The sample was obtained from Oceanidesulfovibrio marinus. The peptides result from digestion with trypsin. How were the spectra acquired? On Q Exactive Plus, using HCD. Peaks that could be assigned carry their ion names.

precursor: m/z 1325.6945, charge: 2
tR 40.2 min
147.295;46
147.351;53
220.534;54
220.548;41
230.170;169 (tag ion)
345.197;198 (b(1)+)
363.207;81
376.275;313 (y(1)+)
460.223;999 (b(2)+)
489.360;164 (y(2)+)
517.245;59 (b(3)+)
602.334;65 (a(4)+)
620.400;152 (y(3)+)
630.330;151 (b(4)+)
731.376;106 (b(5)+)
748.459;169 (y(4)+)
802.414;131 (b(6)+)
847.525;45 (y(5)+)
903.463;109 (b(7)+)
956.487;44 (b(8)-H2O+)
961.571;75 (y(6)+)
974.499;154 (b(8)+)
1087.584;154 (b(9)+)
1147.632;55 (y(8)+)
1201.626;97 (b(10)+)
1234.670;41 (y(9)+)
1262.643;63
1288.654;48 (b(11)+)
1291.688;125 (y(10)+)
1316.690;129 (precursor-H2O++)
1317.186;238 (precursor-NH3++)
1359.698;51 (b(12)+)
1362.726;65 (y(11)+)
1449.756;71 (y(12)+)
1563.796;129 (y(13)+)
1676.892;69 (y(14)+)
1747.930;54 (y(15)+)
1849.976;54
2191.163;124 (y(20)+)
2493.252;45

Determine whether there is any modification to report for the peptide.
Yes. To report: a TMT 6/10/11-plex tag on the N-terminus, deamidation on N2 and a TMT 6/10/11-plex tag on K22.

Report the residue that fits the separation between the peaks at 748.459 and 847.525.
The gap is 99.066, which matches valine (V), residue mass 99.068.

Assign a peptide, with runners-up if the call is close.
1) [TMT6plex]-DN[Deamidated]GITATAINSAGSGENVQMLK[TMT6plex] - 99%

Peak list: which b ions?
b1, b2, b3, b4, b5, b6, b7, b8, b9, b10, b11 and b12.

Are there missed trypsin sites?
Missed cleavages: none.

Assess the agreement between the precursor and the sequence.
theoretical_mz=1325.6915; error=+2.2 ppm.

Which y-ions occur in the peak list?
y1, y2, y3, y4, y5, y6, y8, y9, y10, y11, y12, y13, y14, y15 and y20.